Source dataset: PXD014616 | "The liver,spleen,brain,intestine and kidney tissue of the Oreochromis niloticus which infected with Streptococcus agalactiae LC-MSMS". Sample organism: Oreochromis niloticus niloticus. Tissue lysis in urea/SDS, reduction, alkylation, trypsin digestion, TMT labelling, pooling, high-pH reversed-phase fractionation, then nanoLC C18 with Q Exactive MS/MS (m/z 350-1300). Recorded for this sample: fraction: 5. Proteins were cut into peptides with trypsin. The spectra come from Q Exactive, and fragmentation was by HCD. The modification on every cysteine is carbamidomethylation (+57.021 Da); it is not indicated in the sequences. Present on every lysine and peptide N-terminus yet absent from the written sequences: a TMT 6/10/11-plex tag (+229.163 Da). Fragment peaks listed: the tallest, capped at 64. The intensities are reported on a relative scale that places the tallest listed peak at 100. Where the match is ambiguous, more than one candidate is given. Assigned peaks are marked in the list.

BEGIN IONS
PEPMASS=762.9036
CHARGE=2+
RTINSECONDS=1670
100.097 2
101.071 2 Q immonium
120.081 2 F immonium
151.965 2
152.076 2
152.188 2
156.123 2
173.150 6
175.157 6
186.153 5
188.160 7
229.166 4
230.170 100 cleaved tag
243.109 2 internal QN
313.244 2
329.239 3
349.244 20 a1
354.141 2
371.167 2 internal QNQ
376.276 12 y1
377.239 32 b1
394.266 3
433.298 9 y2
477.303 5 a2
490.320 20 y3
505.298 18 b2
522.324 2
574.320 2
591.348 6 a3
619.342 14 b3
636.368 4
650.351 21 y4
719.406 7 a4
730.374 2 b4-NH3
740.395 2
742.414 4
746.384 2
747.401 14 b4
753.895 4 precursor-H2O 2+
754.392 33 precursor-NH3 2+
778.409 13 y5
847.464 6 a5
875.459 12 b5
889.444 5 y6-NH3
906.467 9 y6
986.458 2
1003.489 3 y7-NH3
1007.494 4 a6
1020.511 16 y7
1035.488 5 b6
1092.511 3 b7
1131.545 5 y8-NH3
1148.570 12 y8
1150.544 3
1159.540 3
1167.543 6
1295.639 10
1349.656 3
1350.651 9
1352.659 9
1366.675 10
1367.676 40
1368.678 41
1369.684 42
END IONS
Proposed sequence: FQNQQCGGK (confidence 99%)
Modified residues: only the fixed ones
Calculated mass: 1523.7920 Da
Error: +0.4 ppm
Matched intensity: 63%
Bond coverage: 8 of 8
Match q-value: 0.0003
Source protein: Integrin beta (LOC100703476, A0A669EFI1)
Species: Oreochromis niloticus
Residues whose order the peaks leave open: none